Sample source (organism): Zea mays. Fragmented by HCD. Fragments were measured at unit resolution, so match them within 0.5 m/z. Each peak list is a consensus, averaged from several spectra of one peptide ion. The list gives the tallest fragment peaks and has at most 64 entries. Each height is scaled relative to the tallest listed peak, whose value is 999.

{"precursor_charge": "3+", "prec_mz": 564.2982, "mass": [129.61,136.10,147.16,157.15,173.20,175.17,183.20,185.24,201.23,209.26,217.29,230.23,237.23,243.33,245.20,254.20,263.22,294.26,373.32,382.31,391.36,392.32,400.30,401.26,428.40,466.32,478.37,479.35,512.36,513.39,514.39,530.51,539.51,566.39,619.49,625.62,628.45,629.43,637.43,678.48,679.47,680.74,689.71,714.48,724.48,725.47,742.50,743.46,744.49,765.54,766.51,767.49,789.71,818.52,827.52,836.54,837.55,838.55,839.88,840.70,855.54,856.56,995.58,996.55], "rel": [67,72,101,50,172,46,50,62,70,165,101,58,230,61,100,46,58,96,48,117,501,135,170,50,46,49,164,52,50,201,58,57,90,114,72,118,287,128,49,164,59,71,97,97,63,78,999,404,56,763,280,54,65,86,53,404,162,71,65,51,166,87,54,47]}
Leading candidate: HVYIDNLASISSPFK
Match probability: 99%
Chemical formula: C78H119N19O23
Intensity explained: 73%
Order not shown by the fragments: H1-V2, I10-S11
Fragment annotation:
Imm-Y	136.10
y1	147.16
a2	209.26
b2	237.23
y2	294.26
y3-H2O	373.32
b3-H2O	382.31
y3	391.36
y3 isotope	392.32
b3	400.30
b3 isotope	401.26
b7 2+	428.40
y4	478.37
y4 isotope	479.35
b4	513.39
b4 isotope	514.39
b5	628.45
b5 isotope	629.43
y6	678.48
y6 isotope	679.47
a6	714.48
b6-H2O	724.48
b6-NH3	725.47
b6	742.50
b6 isotope	743.46
y7	765.54
y7 isotope	766.51
y8-H2O	818.52
y8	836.54
b7	855.54
b7 isotope	856.56
b9-H2O	995.58